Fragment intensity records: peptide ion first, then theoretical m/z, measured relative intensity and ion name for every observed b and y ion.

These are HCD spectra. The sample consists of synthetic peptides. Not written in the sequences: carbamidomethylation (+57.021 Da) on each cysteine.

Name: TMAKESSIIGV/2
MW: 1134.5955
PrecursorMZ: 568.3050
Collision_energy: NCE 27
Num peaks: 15
118.086 12 y1+
175.108 66 y2+
233.095 10 b2+
288.192 26 y3+
304.133 3 b3+
424.713 4 b8++
509.766 4 b10++
561.270 7 b5+
648.302 3 b6+
735.334 19 b7+
832.477 3 y8+
848.418 100 b8+
903.515 20 y9+
961.502 27 b9+
1018.524 10 b10+

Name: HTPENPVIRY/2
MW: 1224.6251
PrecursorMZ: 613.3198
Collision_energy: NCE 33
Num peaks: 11
182.081 8 y1+
239.114 58 b2+
338.182 2 y2+
494.267 4 y8++
522.783 10 b9++
544.790 2 y9++
647.388 10 y5+
761.430 11 y6+
890.473 5 y7+
987.526 100 y8+
1088.573 8 y9+

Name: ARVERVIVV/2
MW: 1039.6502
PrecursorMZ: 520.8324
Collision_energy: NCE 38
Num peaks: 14
118.086 27 y1+
217.155 45 y2+
228.146 27 b2+
306.682 100 b5++
327.214 9 b3+
356.217 32 b6++
412.759 55 b7++
456.257 32 b4+
462.293 32 b8++
485.314 14 y8++
585.408 23 y5+
714.451 45 y6+
813.519 91 y7+
824.510 9 b7+

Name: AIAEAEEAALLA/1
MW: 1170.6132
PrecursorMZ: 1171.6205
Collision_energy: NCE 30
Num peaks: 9
185.128 8 b2+
256.166 14 b3+
385.208 30 b4+
456.245 38 b5+
585.288 51 b6+
714.330 46 b7+
785.368 100 b8+
856.405 90 b9+
969.489 13 b10+

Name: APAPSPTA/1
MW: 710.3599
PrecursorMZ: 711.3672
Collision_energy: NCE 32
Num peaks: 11
169.097 13 b2+
191.103 4 y2+
240.134 17 b3+
288.155 100 y3+
337.187 4 b4+
375.187 13 y4+
424.219 21 b5+
472.240 90 y5+
543.277 15 y6+
622.320 5 b7+
640.330 16 y7+

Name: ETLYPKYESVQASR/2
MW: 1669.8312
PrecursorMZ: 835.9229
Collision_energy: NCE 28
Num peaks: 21
175.119 2 y1+
231.098 9 b2+
333.188 2 y3+
344.182 30 b3+
461.247 4 y4+
507.245 6 b4+
534.278 6 y9++
560.315 2 y5+
582.804 61 y10++
647.347 8 y6+
664.336 30 y11++
720.878 7 y12++
771.402 10 y13++
776.390 11 y7+
895.456 2 b7+
939.453 22 y8+
1024.499 1 b8+
1067.548 7 y9+
1164.601 100 y10+
1327.664 8 y11+
1440.748 2 y12+

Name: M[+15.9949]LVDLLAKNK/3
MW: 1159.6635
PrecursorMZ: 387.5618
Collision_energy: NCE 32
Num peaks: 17
147.113 12 y1+
230.648 10 y4++
261.127 11 b2+
261.156 68 y2+
287.190 8 y5++
343.732 10 y6++
360.195 9 b3+
389.251 28 y3+
401.245 12 y7++
450.779 9 y8++
460.288 100 y4+
475.222 14 b4+
573.372 34 y5+
588.306 2 b5+
686.456 11 y6+
801.483 16 y7+
900.551 1 y8+

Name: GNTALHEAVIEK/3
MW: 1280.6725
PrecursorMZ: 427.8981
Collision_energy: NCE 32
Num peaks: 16
147.113 47 y1+
172.072 30 b2+
195.123 3 y3++
244.658 3 y4++
273.119 5 b3+
276.155 38 y2+
389.239 37 y3+
413.227 100 y7++
469.769 43 y8++
488.308 14 y4+
505.287 22 y9++
555.811 19 y10++
559.345 23 y5+
688.388 35 y6+
825.446 17 y7+
938.531 4 y8+

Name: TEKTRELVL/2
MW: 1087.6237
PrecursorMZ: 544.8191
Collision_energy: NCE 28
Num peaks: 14
132.102 10 y1+
231.098 32 b2+
231.170 14 y2+
359.193 2 b3+
373.196 4 b6++
429.738 18 b7++
429.774 26 y7++
479.272 100 b8++
494.295 10 y8++
629.398 8 y5+
730.446 28 y6+
745.384 6 b6+
858.541 38 y7+
957.536 14 b8+

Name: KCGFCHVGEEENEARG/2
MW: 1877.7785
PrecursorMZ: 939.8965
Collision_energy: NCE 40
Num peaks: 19
232.140 5 y2+
289.133 9 b2+
303.178 36 y3+
432.220 4 y4+
493.223 4 b4+
546.263 21 y5+
613.773 5 y11++
653.253 3 b5+
675.306 16 y6+
790.312 12 b6+
795.834 5 y14++
804.348 23 y7+
875.849 5 y15++
889.381 9 b7+
933.391 11 y8+
990.412 100 y9+
1089.481 42 y10+
1226.540 22 y11+
1386.570 8 y12+

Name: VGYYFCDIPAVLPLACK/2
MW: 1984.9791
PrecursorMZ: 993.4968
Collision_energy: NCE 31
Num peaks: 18
147.113 6 y1+
307.143 16 y2+
320.160 27 b3+
378.181 12 y3+
483.224 5 b4+
588.317 93 y5+
630.292 3 b5+
701.401 30 y6+
790.323 4 b6+
800.470 6 y7+
871.507 4 y8+
905.350 11 b7+
968.560 100 y9+
1018.434 4 b8+
1081.644 8 y10+
1196.671 12 y11+
1356.701 14 y12+
1503.770 8 y13+